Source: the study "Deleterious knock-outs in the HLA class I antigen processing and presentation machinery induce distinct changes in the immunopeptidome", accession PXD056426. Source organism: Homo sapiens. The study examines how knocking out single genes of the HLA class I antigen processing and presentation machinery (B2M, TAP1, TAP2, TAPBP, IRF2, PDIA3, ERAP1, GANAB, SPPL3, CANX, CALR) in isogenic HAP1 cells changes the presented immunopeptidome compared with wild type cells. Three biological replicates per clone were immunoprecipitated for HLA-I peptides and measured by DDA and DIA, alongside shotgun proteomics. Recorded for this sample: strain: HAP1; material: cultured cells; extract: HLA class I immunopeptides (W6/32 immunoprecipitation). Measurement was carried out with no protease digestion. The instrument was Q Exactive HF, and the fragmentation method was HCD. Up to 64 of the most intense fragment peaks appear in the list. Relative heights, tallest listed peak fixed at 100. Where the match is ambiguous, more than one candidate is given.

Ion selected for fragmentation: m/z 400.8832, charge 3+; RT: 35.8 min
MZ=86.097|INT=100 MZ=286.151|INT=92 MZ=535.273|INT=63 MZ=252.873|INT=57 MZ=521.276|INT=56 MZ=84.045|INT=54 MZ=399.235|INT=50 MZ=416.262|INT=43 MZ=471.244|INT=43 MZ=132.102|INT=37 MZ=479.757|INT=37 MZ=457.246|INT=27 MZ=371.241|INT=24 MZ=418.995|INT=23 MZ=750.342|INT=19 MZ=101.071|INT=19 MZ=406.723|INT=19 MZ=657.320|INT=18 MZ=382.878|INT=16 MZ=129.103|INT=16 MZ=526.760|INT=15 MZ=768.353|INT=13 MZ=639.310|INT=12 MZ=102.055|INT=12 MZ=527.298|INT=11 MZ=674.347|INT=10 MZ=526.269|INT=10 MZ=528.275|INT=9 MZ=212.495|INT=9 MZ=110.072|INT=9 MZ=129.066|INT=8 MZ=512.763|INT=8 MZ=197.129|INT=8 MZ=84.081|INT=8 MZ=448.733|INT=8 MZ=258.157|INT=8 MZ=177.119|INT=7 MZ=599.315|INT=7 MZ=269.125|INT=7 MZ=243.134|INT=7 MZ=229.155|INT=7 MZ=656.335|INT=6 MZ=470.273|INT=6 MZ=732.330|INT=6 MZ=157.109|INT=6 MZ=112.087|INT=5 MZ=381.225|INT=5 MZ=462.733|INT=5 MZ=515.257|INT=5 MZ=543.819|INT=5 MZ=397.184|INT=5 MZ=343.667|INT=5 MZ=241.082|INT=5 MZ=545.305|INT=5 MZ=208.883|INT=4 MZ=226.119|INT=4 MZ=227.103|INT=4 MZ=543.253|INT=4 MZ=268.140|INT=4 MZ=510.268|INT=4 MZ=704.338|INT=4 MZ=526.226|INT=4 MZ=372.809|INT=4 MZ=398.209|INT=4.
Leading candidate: RELQEREQL [99%]
Mods: none; Chemical formula: C49H85N17O18; Matched intensity: 59%; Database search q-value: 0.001; Protein: CDK5 regulatory subunit-associated protein 2 (CDK5RAP2, Q96SN8); Protein positions: 115-123; Protein's organism: Homo sapiens; Precursor neutral mass: 1199.628 Da
Fragment annotation:
imm L/I 86.097
b2 286.151
b8++ 535.273
imm E-H2O 84.045
b3 399.235
b7++ 471.244
y1 132.102
a3 371.241
imm Q 101.071
b6++ 406.723
y5-NH3 657.320
b8-NH3++ 526.760
b5-NH3 639.310
imm E 102.055
b4 527.298
y5 674.347
b8-H2O++ 526.269
y4-NH3 528.275
a2 258.157
b2-NH3 269.125
y2-NH3 243.134
b5 656.335
imm R-NH3 112.087
b3-H2O 381.225
b7-NH3++ 462.733
y4 545.305
QERE internal 543.253
b2-H2O 268.140
b4-NH3 510.268
b6-NH3++ 398.209